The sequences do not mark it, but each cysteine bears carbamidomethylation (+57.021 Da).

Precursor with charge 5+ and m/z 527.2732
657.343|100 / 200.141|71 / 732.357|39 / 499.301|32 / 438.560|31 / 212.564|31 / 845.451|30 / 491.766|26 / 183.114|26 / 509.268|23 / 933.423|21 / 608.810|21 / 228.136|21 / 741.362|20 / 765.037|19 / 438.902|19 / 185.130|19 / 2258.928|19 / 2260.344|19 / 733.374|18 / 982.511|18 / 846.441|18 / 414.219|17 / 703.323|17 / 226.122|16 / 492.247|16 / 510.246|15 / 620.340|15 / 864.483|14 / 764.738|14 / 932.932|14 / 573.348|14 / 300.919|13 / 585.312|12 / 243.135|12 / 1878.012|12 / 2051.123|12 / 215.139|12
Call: NLLALDKDSFSDPYAHICFLHR
Est. probability: 90%
Modifications: only the fixed ones; Molecular formula: C119H178N32O34S; Error: +14.9 ppm; Matched intensity: 38%; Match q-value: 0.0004; Organism: Homo sapiens; Measured neutral mass: 2631.330 Da; Residues the ladder does not order: N1-L2, L3-K7, D8-D12, Y14-A15, I17-R22
Peak annotations: y10++ (657.34), a2+ (200.14), y10+++ (438.56), y6+ (845.45), y9++ (608.81), b2+ (228.14), internal LA (185.13), y7+ (982.51), y15++ (932.93)

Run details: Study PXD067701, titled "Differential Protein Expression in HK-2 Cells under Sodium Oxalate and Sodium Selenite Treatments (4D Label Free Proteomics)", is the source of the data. Organism: Homo sapiens. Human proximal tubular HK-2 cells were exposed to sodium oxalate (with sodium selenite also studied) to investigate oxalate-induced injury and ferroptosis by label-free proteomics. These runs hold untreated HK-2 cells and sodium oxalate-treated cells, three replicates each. Recorded for this sample: strain: HK-2; material: cells; treatment: sodium oxalate. The digestion used trypsin. Instrument: Q Exactive; fragmentation: HCD.